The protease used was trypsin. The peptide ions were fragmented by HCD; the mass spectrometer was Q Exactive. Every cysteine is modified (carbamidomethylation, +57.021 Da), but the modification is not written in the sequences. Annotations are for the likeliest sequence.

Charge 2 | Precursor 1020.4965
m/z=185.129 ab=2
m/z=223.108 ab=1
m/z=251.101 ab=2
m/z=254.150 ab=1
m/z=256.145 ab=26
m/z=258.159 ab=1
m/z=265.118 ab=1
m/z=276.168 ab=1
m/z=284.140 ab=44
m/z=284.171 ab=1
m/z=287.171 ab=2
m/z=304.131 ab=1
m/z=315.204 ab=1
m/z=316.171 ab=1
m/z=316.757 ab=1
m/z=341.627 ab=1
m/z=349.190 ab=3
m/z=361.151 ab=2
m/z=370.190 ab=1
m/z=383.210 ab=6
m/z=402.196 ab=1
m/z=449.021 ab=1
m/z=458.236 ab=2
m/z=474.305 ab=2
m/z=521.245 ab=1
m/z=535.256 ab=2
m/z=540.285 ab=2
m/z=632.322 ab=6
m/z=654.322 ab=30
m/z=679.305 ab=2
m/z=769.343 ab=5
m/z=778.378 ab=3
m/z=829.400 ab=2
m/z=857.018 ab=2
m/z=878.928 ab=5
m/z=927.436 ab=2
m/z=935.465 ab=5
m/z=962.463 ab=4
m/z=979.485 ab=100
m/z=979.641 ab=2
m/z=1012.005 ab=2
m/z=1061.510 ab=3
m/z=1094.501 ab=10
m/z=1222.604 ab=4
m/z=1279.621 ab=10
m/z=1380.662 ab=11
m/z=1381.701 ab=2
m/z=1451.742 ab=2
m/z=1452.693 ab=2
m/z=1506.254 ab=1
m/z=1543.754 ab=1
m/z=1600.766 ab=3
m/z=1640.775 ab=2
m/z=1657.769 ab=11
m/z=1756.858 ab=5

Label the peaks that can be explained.
- y2 +TR, 276.168
- y4 +TY, 540.285
- y5 +N, 654.322
- y6 +D, 769.343
- y8 +PL, 979.485
- y9 +D, 1094.501
- y10 +K, 1222.604
- y11 +G, 1279.621
- y12 +T, 1380.662
- y13 +Y, 1543.754
- y14 +G, 1600.766
- y15 +G, 1657.769
- y15^2+, 829.400
- y16 +V, 1756.858
- y16^2+, 878.928
- b2 +PW, 284.140
- b3 +V, 383.210
- b10, 1061.510
- y2-18, 258.159
- y8-17, 962.463
- y15-17, 1640.775
- a2, 256.145
- int YT, 265.118
- int TGK, 287.171
- int TGKD, 402.196

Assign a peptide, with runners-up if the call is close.
PWVGGYTGKDPLDNTYTR - secure

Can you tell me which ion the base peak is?
m/z 979.485 is identified as y8, representing the last 8 residues (PLDNTYTR), charge 1+.

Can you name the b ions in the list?
b2, b3 and b10.

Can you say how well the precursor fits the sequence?
A theoretical m/z of 1020.4947 puts the error at +1.8 ppm.